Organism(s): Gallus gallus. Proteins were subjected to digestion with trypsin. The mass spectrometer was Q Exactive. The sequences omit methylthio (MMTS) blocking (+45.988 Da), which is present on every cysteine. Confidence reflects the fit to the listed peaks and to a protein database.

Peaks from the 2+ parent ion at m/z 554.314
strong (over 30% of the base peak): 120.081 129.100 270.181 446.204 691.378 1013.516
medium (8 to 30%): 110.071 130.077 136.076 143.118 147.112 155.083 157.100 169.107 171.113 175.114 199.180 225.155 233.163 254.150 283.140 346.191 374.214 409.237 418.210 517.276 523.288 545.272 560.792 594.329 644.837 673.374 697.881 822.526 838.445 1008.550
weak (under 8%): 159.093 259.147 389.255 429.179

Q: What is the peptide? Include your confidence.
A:
1. VGLFPANYVK (secure, 99%)

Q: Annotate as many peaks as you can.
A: y1 = 147.112 | y4 = 523.288 | y5 = 594.329 | y6 = 691.378 | y6++ = 346.191 | y7 = 838.445 | y9 = 1008.550 | b2 = 157.100 | b3 = 270.181 | a2 = 129.100 | int(GL-CO) = 143.118 | int(GL) = 171.113 | int(PAN) = 283.140 | int(PANY) = 446.204 | int(PANYV) = 545.272 | imm. F = 120.081 | imm. Y = 136.076

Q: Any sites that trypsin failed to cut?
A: Zero.